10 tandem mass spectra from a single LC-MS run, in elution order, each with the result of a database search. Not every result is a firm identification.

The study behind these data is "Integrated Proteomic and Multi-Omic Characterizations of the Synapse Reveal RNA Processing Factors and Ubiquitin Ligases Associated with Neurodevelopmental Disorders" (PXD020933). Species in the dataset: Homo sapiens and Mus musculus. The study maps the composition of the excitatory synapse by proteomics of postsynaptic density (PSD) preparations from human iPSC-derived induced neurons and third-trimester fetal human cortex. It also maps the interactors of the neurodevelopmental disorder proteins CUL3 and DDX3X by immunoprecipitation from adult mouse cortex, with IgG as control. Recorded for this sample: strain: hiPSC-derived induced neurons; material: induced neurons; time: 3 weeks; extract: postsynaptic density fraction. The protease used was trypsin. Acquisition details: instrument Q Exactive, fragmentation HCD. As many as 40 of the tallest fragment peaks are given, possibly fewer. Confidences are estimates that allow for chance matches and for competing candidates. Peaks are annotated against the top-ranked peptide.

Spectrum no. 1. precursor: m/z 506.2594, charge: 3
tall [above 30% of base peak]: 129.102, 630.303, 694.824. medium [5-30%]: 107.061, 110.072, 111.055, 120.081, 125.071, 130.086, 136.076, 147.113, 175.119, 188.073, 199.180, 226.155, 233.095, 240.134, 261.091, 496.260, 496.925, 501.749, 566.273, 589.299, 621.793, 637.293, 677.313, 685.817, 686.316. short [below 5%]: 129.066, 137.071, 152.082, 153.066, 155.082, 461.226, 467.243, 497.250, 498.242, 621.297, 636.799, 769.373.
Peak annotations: none
Proposed peptide: unassigned

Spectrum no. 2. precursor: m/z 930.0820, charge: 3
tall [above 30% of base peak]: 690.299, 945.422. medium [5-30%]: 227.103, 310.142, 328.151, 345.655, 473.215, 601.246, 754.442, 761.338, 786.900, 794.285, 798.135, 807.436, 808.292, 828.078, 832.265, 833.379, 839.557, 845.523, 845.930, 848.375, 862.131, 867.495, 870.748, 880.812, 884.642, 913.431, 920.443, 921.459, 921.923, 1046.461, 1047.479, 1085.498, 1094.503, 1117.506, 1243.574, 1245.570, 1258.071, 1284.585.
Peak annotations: y7 (690.299) | y7++ (345.655) | y8 +A (761.338) | y9 +S (848.375) | y10 +P (945.422) | y10++ (473.215) | y11 +T (1046.461) | y12 +A (1117.506) | y14 +GA (1245.570) | y23++ (1094.503) | y26++ +PET (1258.071) | b6 (601.246) | b12 (1284.585) | y23-H2O++ (1085.498) | int(EP) (227.103) | int(PET-H2O) (310.142) | int(PET) (328.151)
Proposed peptide: GSEPETPSEKIEGSN(deam)GAATPSAPC(cam)GSGGR
Posterior probability: 0.85
Calculated monoisotopic mass: 2787.2253 Da
Precursor mass error: -0.4 ppm
Bond coverage: 10 of 28
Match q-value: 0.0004
Protein match: SRC kinase signaling inhibitor 1 (SRCIN1, Q9C0H9)
Order not shown by the fragments: G1-E3, P4-T6, P7-E12, G13-N15, G16-A17, P23-R29

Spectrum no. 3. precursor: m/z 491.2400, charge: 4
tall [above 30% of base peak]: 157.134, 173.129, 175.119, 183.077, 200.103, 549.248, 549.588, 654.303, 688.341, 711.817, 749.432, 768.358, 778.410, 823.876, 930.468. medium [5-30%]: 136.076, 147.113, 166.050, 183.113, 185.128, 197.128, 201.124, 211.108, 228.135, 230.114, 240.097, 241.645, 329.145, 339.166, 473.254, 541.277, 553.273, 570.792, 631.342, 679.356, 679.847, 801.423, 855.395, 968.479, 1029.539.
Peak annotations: y1 +R (175.119) | y3++ +IH(cam) (241.645) | y6 +EED (855.395) | y7 +L (968.479) | y8++ +H (553.273) | y10++ +SD (654.303) | y11++ +D (711.817) | y12++ +L (768.358) | b2 +AQ (200.103) | y13-NH3++ (823.876) | b2-NH3 (183.077)
Proposed peptide: AQVQLDSDHLEEDIH(cam)R
Posterior probability: 0.70

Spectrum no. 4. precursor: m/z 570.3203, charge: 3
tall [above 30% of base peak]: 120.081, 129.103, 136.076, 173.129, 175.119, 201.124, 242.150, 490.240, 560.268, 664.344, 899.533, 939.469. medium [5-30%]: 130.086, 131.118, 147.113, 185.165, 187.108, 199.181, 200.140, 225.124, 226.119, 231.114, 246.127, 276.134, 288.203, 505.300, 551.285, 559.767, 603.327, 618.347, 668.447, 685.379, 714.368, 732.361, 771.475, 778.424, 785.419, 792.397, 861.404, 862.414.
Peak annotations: y1 +K (147.113) | y5 (618.347) | b2++ +KK (129.103) | y1-NH3 (130.086) | Imm-F (120.081)
Proposed peptide: KKEFIMAELLQTEK selected as M+1
Posterior probability: 0.50

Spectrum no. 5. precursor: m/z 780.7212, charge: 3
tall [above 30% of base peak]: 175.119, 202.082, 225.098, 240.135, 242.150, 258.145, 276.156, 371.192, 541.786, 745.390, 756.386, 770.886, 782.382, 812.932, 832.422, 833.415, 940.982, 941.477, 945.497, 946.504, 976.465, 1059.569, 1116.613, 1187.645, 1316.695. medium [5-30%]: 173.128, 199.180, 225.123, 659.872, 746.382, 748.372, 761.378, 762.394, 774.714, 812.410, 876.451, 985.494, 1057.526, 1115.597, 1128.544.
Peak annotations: y2 +EK (276.156) | y13++ (756.386) | y14++ +L (812.932) | y16++ +EQ (941.477) | b2 +SN (202.082) | b10 (1128.544) | b17++ (976.465) | y2-H2O (258.145) | b13-H2O++ (748.372) | parent-H2O+++ (774.714) | int(EQL) (371.192)
Proposed peptide: SNEKEQLQ(deam)GLNDRFAGYIEK
Posterior probability: 0.55
Alternative assignments: SNEKEQLQGLN(deam)DRFAGYIEK (0.25)
Localization is not certain.

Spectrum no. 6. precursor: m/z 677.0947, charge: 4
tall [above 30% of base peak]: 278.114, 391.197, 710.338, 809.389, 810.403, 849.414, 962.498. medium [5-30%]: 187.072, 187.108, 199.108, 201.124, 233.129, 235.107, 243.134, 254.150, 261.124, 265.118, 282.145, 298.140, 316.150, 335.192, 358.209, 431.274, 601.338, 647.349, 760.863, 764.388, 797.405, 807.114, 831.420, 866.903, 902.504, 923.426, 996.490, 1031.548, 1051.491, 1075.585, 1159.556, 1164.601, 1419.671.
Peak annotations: y3 +STK (335.192) | y19+++ (764.388) | y20+++ +V (797.405) | b2 +SV (187.108) | b3 +T(fo) (316.150) | y10-NH3 (1164.601) | b3-H2O (298.140)
Proposed peptide: SVT(fo)VTQKVEEHEETFEEKLVSTK
Posterior probability: 0.20
Alternative assignments: (fo)-SVTVTQKVEEHEETFEEKLVSTK (0.10); S(fo)VTVTQKVEEHEETFEEKLVSTK (0.05)
Localization is not certain.

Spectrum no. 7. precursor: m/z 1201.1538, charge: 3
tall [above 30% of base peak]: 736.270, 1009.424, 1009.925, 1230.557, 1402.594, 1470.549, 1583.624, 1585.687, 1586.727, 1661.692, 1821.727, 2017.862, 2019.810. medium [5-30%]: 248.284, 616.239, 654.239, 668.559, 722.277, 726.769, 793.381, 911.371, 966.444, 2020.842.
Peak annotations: y7 (966.444) | y9 +TY (1230.557) | y11 +GD (1402.594) | y14 +GSN(deam) (1661.692) | y15 +C(cam) (1821.727) | y15++ (911.371) | y17 +PV (2017.862) | y17++ (1009.424) | b10++ (654.239) | b11 +Y (1470.549) | b12 +I (1583.624) | b11-H2O++ (726.769) | int(PVC(cam)GSN(deam)) (616.239) | y17++ isotope (1009.925)
Proposed peptide: C(cam)AC(cam)QFQC(cam)HTNYIPVC(cam)GSN(deam)GDTYQNEC(cam)FLR selected as M+1
Posterior probability: 0.90
Calculated monoisotopic mass: 3599.4421 Da
Bond coverage: 8 of 28
Order not shown by the fragments: C1-N10, P13-V14, G16-N18, G19-D20, T21-Y22, Q23-R29

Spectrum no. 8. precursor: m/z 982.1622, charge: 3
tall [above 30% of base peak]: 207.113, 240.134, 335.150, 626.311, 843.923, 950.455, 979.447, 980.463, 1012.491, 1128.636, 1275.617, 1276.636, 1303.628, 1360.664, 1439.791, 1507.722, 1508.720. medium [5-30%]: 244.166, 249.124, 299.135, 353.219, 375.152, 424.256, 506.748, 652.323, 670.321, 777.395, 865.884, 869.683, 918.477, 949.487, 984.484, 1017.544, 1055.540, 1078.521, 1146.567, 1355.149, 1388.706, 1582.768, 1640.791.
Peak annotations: y2 +C(cam)R (335.150) | y6 (777.395) | y8 +SD (979.447) | y9 +V (1078.521) | y11 +PQ (1303.628) | y11++ (652.323) | y12 +G (1360.664) | y13 +F (1507.722) | b10 (1012.491) | b10++ (506.748) | b13++ +PAA (626.311) | int(PAA) (240.134) | int(IPAA) (353.219) | int(PAALA) (424.256) | y13 isotope (1508.720)
Proposed peptide: RM(ox)PGTDAPGIPAALAFGPQVSDTLLDC(cam)R selected as M+2
Posterior probability: 0.85
Calculated monoisotopic mass: 2941.4426 Da
Bond coverage: 9 of 27
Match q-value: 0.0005
Protein match: Dynactin subunit 1 (DCTN1, Q14203)
Order not shown by the fragments: R1-I10, P11-A13, L14-A15, P18-Q19, S21-D22, T23-D26, C27-R28

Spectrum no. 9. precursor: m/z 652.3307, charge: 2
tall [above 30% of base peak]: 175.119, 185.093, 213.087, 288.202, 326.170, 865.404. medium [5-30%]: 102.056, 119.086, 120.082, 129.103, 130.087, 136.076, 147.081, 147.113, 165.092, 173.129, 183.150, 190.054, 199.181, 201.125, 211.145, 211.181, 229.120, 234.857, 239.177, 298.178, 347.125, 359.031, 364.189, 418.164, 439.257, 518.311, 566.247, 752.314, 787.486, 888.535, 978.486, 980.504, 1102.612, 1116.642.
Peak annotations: y1 +K (147.113) | y4 +C(cam)QM (566.247) | y5 +W (752.314) | y6 +L (865.404) | y7 +L (978.486) | b2 +(+26)-DA (213.087) | b3 +L (326.170) | b4 +L (439.257) | y1-H2O (129.103) | y1-NH3 (130.087) | a2 (185.093) | a3 (298.178)
Proposed peptide: (+26)-DALLLWC(cam)QMK
Posterior probability: 0.85
Calculated monoisotopic mass: 1302.6465 Da
Precursor mass error: +0.3 ppm
Bond coverage: 6 of 9
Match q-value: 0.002
Order not shown by the fragments: D1-A2, C7-M9

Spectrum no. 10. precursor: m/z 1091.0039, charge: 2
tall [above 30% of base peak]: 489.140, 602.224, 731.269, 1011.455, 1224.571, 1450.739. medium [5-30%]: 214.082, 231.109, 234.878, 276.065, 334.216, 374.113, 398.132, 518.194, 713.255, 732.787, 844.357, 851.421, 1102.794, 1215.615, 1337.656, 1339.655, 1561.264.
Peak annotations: y7 (851.421) | y8 +C(cam) (1011.455) | y10 +NV (1224.571) | y11 +I (1337.656) | y12 +L (1450.739) | b2 +(fo)-GQ (214.082) | b3 +C(cam) (374.113) | b4 +D (489.140) | b5 +L (602.224) | b6 +E (731.269) | b7 +L (844.357) | b6-H2O (713.255) | int(C(cam)D) (276.065) | int(C(cam)DLE) (518.194)
Proposed peptide: (fo)-GQC(cam)DLELINVC(cam)NENSLFK
Posterior probability: 0.90
Calculated monoisotopic mass: 2179.9878 Da
Precursor mass error: +2.5 ppm
Bond coverage: 9 of 17
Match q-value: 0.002
Order not shown by the fragments: G1-Q2, N9-V10, N12-K18